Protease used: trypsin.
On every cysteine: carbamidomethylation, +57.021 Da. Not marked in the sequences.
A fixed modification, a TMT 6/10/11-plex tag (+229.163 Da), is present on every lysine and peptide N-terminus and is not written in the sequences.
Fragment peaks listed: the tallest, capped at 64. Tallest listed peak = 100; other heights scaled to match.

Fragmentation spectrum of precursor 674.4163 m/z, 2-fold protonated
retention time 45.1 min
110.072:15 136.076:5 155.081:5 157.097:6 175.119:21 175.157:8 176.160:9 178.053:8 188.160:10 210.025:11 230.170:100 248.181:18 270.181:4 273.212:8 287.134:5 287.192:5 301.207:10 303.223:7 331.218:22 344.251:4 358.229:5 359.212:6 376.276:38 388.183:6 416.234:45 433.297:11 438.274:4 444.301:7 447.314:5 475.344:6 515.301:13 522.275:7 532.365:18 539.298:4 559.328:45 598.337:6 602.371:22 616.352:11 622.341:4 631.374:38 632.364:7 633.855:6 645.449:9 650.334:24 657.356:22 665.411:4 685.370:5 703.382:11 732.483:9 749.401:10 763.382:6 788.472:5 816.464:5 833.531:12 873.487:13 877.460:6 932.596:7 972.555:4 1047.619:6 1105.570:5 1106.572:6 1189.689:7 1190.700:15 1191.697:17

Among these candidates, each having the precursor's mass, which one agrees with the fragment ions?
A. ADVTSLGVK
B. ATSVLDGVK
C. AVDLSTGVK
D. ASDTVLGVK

Choose A, ADVTSLGVK.

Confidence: almost certain, 99%
Peak annotations:
mz,ion
230.170,intact tag
416.234,b2
376.276,y1
532.365,y3
515.301,b3
873.487,b7
833.531,y6
703.382,b5
616.352,b4
301.207,b1
645.449,y4
732.483,y5
273.212,a1
932.596,y7
1047.619,y8
598.337,b4-H2O
475.344,y2
816.464,b6
788.472,a6
358.229,y5-NH3(2+)
685.370,b5-H2O
270.181,internal LGV
972.555,b8
665.411,precursor-H2O(2+)